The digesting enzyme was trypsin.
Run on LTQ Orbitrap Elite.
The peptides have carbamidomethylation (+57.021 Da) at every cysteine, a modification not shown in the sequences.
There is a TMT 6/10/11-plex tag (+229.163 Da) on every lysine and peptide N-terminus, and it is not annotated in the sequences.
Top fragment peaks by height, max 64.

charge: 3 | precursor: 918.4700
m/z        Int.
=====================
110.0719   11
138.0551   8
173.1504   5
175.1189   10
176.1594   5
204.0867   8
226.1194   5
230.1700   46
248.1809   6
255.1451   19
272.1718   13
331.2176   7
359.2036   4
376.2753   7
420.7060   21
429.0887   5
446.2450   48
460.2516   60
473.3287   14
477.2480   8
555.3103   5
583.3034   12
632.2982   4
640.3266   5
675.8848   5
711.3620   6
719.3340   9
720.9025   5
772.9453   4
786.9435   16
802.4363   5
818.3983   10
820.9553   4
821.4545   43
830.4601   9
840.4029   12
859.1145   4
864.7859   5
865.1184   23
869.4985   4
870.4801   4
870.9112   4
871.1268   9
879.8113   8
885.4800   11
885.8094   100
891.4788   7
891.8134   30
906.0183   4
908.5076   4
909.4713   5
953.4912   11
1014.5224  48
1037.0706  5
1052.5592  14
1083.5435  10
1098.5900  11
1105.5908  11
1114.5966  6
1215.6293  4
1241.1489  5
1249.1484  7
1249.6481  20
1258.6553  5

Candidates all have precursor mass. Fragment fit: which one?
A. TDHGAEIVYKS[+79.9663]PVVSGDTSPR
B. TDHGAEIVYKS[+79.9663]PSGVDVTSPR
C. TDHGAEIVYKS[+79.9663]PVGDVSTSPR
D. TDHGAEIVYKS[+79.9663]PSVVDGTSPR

Answer: A

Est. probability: 99%
Fragment matches: 110.0719 imm. H, 175.1189 y_1, 230.1700 tag ion, 255.1451 y_2-NH3, 272.1718 y_2, 331.2176 b_1, 359.2036 y_3, 420.7060 b_6^2, 446.2450 b_2, 460.2516 y_4, 477.2480 b_7^2, 555.3103 a_3, 583.3034 b_3, 632.2982 y_6, 640.3266 b_4, 711.3620 b_5, 719.3340 y_7, 720.9025 y_12-H3PO4^2, 786.9435 b_10^2, 802.4363 y_13-H3PO4^2, 818.3983 y_8, 821.4545 b_11-H3PO4^2, 840.4029 b_6, 885.8094 precursor-H3PO4^3, 908.5076 y_15-H3PO4^2, 953.4912 b_7, 1014.5224 y_10, 1037.0706 y_18-H3PO4^2, 1052.5592 b_8, 1083.5435 y_11-H3PO4, 1098.5900 b_17-H3PO4^2, 1105.5908 y_19-H3PO4^2, 1215.6293 b_9, 1241.1489 b_20-H3PO4^2